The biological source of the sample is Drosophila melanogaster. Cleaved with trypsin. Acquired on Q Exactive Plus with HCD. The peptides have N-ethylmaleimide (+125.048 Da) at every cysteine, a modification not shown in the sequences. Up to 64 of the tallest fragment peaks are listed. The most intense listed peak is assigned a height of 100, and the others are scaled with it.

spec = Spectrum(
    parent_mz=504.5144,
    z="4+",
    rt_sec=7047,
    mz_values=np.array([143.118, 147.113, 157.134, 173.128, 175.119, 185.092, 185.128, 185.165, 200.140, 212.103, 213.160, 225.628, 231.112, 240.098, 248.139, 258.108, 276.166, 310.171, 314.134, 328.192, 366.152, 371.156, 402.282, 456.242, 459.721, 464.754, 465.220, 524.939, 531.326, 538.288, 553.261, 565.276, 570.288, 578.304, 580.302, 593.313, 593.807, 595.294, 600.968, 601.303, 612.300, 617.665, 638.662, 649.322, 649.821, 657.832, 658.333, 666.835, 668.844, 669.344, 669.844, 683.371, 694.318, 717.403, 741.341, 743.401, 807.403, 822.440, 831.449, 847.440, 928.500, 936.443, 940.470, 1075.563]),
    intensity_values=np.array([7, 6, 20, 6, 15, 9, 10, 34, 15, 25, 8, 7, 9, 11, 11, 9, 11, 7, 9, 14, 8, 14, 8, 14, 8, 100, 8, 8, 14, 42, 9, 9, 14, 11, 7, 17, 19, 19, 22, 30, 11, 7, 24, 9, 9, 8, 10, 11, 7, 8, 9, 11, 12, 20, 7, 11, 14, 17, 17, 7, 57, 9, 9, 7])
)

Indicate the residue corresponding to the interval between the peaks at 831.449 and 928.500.
Here the gap is 97.051, a match for proline (P) with its residue mass of 97.053.

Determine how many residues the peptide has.
Number of residues: 17.

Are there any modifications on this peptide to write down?
Modifications to report: none.

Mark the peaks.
[(175.12, "y1+ +R"), (402.28, "y3+ +VK"), (531.33, "y4+ +E"), (717.40, "y5+ +W"), (831.45, "y6+ +N"), (928.50, "y7+ +P"), (464.75, "y7++"), (310.17, "y7+++"), (1075.56, "y8+ +F"), (538.29, "y8++"), (666.84, "y10++ +EQ"), (200.14, "b2+ +AK"), (570.29, "b6+"), (683.37, "b7+ +L"), (940.47, "b9+ +EQ"), (649.82, "b12++ +FPN"), (456.24, "y7-NH3++"), (593.31, "y9-H2O++"), (593.81, "y9-NH3++"), (657.83, "y10-H2O++"), (807.40, "y13-H2O++"), (553.26, "b6-NH3+"), (185.09, "internal-PS"), (212.10, "internal-PN"), (240.10, "internal-EQ-H2O"), (258.11, "internal-EQ"), (314.13, "internal-PSE"), (371.16, "internal-PSEG"), (658.33, "y10-H2O++ M+1")]

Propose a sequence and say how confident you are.
AKPSEGLEQFPNWEVKR [very strong]

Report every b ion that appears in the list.
b2, b6, b7, b9 and b12.

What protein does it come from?
Condensin complex subunit 1 (Cap-D2, Q9VAJ1), residues 154 to 170.

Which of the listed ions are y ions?
y1, y3, y4, y5, y6, y7, y8 and y10.